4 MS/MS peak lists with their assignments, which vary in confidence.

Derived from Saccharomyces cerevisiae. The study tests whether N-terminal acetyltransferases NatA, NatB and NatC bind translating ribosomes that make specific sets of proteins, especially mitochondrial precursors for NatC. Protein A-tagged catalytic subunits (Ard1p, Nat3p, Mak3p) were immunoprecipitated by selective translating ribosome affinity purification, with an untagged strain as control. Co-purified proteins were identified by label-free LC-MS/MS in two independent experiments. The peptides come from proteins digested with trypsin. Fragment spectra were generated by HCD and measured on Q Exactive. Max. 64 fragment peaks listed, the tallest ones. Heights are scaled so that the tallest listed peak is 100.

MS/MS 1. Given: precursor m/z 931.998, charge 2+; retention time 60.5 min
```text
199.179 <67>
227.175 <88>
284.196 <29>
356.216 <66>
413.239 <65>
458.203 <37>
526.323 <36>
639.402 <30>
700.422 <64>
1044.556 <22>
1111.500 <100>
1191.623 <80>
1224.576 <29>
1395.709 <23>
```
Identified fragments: y10 1111.500, y11 1224.576, b2 227.175, b3 356.216, b5 526.323, b6 639.402, a2 199.179, int LGL 284.196, int LELG 413.239
Peptide call: ILELGLIGSDSINNYNK, probability 0.90
Molecular formula: C82H135N21O28
Backbone bonds with an ion: 5 of 16
Protein: N-terminal acetyltransferase B complex subunit MDM20 (MDM20, Q12387)
Species: Saccharomyces cerevisiae
Precursor neutral mass: 1861.981 Da

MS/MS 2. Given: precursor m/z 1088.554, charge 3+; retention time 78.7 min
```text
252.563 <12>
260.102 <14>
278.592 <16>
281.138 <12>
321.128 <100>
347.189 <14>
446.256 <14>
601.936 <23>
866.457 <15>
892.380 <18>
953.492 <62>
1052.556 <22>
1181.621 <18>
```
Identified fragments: y3 347.189, y4 446.256, y8 866.457, y9 953.492, y10 1052.556, b2 260.102
Peptide call: MQYFLSTGNLVSQSGLDLQQVSGYTVVAEK with an M+1 precursor, probability 0.60
Precursor neutral mass: 3262.640 Da (M+1 peak)

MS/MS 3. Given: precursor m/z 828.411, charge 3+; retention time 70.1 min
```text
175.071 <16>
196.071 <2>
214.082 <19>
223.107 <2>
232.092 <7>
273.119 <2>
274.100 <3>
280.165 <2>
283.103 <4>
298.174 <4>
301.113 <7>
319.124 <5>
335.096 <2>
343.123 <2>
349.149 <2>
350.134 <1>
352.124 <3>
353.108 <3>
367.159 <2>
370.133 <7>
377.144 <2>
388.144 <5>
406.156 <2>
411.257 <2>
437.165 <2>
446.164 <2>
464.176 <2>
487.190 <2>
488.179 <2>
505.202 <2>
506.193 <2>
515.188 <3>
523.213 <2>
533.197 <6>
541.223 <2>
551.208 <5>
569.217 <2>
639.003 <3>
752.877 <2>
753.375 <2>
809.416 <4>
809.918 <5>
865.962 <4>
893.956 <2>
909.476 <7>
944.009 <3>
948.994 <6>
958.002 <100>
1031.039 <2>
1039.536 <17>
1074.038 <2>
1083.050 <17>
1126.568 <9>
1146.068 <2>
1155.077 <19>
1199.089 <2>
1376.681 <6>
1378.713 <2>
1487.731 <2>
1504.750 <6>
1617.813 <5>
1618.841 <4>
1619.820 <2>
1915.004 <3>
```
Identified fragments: y19++ 1039.536, y20++ 1083.050, y21++ 1126.568, b2 175.071, b3 232.092, b4 319.124, b5 406.156, y20-H2O++ 1074.038, b3-H2O 214.082, b4-H2O 301.113, b5-H2O 388.144, int FSN 349.149
Peptide call: SSGSSNIPQSPSVRSTSSFSNLTR, probability 0.60
Precursor neutral mass: 2482.211 Da

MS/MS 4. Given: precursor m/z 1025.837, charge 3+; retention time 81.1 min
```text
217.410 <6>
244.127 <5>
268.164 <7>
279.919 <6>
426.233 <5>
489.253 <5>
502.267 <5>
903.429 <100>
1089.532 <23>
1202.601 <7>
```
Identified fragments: y3 489.253, y7 903.429, y9 1089.532, y10 1202.601, int N(+0.98)K 244.127, int PAV 268.164
Peptide call: TTPAVLDSDGSYFLYN(+0.98)KLSVPTSEWQR, probability 0.55
Precursor neutral mass: 3074.489 Da